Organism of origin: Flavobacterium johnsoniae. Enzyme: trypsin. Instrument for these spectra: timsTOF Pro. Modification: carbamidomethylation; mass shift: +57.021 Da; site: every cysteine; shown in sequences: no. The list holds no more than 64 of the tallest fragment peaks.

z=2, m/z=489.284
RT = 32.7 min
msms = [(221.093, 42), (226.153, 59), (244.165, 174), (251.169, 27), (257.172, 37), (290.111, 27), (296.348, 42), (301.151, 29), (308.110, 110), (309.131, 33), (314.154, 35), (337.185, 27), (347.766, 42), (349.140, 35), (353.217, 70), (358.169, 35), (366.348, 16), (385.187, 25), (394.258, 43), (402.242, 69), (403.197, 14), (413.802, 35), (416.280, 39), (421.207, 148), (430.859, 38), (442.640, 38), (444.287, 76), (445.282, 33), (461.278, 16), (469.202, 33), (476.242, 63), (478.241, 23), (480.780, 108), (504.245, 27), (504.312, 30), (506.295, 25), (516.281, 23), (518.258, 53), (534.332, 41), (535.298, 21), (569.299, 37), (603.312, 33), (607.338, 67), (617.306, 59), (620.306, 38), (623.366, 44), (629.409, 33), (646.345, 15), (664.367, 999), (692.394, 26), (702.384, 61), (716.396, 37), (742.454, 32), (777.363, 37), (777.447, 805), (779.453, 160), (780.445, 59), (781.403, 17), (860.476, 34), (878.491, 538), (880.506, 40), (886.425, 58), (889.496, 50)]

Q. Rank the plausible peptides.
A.
1) VTLGYSLPK - firm

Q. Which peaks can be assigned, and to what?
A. {"244.17": "y(2)", "444.29": "y(4)", "607.34": "y(5)", "664.37": "y(6)", "777.45": "y(7)", "878.49": "y(8)", "226.15": "y(2)-18", "646.35": "y(6)-18", "860.48": "y(8)-18", "353.22": "b(4)-18", "516.28": "b(5)-18", "603.31": "b(6)-18", "716.40": "b(7)-18", "480.78": "parent-17^2", "221.09": "int GY", "421.21": "int LGYS"}

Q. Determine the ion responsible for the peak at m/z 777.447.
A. The ion y(7) gives the peak at m/z 777.447; it corresponds to the last 7 residues (LGYSLPK), charge 1+.

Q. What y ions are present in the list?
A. y2, y4, y5, y6, y7 and y8.

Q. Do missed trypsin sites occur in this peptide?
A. No site was missed.